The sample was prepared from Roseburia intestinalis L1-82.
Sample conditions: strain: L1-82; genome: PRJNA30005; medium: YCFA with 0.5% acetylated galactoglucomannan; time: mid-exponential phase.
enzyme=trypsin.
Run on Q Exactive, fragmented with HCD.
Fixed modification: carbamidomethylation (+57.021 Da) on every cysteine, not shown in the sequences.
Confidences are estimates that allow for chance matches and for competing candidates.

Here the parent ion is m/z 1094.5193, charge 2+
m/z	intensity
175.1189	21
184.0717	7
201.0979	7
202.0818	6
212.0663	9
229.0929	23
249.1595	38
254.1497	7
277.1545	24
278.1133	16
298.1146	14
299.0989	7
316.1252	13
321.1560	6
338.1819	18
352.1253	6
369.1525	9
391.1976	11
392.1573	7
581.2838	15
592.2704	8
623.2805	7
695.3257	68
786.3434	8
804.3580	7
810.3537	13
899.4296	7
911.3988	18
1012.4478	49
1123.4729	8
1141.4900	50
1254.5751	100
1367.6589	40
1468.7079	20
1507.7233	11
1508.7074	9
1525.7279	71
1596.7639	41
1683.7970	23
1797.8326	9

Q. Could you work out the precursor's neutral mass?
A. The m/z less the proton mass (1.00728), all multiplied by 2, is 2187.024 Da.

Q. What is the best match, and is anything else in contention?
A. LYNNSAGTILETTDNGWYR
Assignment confidence: confident, 99%

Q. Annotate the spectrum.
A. {"175.1189": "y(1)", "338.1819": "y(2)", "581.2838": "y(4)", "695.3257": "y(5)", "810.3537": "y(6)", "911.3988": "y(7)", "1012.4478": "y(8)", "1141.4900": "y(9)", "1254.5751": "y(10)", "1367.6589": "y(11)", "1468.7079": "y(12)", "1525.7279": "y(13)", "1596.7639": "y(14)", "1683.7970": "y(15)", "1797.8326": "y(16)", "899.4296": "y(16)++", "277.1545": "b(2)", "391.1976": "b(3)", "592.2704": "b(5)", "321.1560": "y(2)-NH3", "1123.4729": "y(9)-H2O", "1507.7233": "y(13)-H2O", "1508.7074": "y(13)-NH3", "804.3580": "b(8)-NH3", "249.1595": "a(2)", "184.0717": "int(NS-H2O)", "201.0979": "int(NN-CO)", "202.0818": "int(NS)", "229.0929": "int(NN)", "278.1133": "int(YN)", "298.1146": "int(NNS-H2O)", "316.1252": "int(NNS)", "392.1573": "int(YNN)"}